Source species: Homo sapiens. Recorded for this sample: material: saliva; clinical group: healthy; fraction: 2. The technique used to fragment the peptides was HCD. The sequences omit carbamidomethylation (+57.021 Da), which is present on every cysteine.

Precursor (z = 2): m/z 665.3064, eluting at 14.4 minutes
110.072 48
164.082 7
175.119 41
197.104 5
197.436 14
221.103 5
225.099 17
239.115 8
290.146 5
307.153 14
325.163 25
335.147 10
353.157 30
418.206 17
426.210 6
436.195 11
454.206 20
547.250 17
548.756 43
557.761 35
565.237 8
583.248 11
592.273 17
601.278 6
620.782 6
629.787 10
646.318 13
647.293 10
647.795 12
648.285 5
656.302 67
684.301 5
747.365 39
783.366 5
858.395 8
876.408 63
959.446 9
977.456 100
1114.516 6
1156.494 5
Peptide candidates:
1. AGSHTETVEQDR, 0.99
Chemical formula: C52H84N18O23
Error: +1.9 ppm
Explained intensity: 91%
Protein's organism: Homo sapiens
Observed mass: 1328.598 Da
Annotated peaks:
110.072 → Imm-H
175.119 → y1+
197.104 → internal SH-CO
221.103 → internal HT-H2O
225.099 → internal SH
239.115 → internal HT
290.146 → y2+
325.163 → a4+
335.147 → b4-H2O+
353.157 → b4+
418.206 → y3+
426.210 → a5+
436.195 → b5-H2O+
454.206 → b5+
547.250 → y4+
548.756 → y9-H2O++
557.761 → y9++
565.237 → b6-H2O+
583.248 → b6+
592.273 → y10-H2O++
601.278 → y10++
620.782 → y11-H2O++
629.787 → y11++
646.318 → y5+
656.302 → prec-H2O++
684.301 → b7+
747.365 → y6+
783.366 → b8+
858.395 → y7-H2O+
876.408 → y7+
959.446 → y8-H2O+
977.456 → y8+
1114.516 → y9+